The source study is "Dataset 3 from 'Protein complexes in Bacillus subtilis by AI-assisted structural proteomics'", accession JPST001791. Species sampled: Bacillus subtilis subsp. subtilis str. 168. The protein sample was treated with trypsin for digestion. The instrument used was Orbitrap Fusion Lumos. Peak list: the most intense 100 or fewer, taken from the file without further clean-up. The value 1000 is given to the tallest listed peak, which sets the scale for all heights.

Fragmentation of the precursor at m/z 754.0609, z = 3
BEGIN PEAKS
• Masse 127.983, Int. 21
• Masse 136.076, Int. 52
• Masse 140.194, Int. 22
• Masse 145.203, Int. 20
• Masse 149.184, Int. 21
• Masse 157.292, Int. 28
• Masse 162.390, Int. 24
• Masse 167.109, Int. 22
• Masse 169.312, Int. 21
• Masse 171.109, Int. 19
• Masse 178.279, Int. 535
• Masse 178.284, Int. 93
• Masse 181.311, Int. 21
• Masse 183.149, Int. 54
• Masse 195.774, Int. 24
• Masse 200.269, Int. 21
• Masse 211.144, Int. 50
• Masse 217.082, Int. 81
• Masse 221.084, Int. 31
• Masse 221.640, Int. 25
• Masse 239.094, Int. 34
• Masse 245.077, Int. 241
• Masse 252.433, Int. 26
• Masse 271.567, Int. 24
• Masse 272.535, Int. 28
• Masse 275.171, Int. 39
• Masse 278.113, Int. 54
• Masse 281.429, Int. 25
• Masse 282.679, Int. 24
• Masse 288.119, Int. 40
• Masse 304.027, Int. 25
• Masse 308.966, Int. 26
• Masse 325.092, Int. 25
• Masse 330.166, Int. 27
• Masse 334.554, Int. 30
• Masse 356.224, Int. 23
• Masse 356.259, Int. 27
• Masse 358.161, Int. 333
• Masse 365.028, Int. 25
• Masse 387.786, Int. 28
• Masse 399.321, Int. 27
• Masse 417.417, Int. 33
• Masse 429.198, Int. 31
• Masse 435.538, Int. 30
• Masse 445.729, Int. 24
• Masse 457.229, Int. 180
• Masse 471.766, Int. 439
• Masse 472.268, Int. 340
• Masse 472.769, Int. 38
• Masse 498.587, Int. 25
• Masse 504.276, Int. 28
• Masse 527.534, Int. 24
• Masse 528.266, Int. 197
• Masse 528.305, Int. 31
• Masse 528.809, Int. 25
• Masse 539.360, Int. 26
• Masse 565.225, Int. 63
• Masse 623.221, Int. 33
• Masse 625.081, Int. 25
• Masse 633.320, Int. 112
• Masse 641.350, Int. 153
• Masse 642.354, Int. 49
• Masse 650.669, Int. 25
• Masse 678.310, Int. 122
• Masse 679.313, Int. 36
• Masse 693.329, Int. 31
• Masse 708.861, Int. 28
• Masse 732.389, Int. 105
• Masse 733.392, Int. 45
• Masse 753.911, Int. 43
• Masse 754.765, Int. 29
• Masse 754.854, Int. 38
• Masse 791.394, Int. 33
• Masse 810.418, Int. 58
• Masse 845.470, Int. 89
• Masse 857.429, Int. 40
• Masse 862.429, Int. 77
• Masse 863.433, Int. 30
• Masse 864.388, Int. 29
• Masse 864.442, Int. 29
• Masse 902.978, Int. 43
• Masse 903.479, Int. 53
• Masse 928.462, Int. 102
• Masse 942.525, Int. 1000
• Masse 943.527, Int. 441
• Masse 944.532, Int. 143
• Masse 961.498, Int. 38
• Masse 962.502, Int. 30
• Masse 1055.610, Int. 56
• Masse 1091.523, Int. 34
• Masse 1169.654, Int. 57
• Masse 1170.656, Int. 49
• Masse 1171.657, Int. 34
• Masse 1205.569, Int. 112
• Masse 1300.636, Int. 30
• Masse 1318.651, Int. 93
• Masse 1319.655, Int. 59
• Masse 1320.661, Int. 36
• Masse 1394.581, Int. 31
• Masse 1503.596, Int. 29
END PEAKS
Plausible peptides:
- DELVAISEAYNIPLVETQAGK (high, 99%)
Modifications: none
Chemical formula: C100H162N24O35
Calculated mass: 2259.1634 Da
Mass error: -1.1 ppm
Share of listed intensity explained: 68%
Backbone bonds with an ion: 15 of 20
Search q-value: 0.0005
Protein: 3D-(3,5/4)-trihydroxycyclohexane-1,2-dione hydrolase (iolD, P42415)
Observed mass: 2259.161 Da
Residues whose order the peaks leave open: D1-E2, S7-E8, T17-Q18, A19-K21
Matched peaks:
immonium Y 136.08
internal IP-CO 183.15
internal IP 211.14
a2 217.08
b2 245.08
y3 275.17
internal YN 278.11
internal SEA 288.12
a3 330.17
b3 358.16
b4 457.23
y9 2+ 471.77
y9 2+ isotope 472.27
y9 2+ 2nd isotope 472.77
y5 504.28
b5 528.27
y10 2+ 528.31
y10 2+ isotope 528.81
y6 633.32
b6 641.35
b6 isotope 642.35
y7 732.39
y7 isotope 733.39
y15 2+ 810.42
y8 845.47
b8 857.43
b9 928.46
y9 942.53
y9 isotope 943.53
y9 2nd isotope 944.53
y10 1055.61
b10 1091.52
y11 1169.65
y11 isotope 1170.66
y11 2nd isotope 1171.66
b11 1205.57
b12-H2O 1300.64
b12 1318.65
b12 isotope 1319.66
b12 2nd isotope 1320.66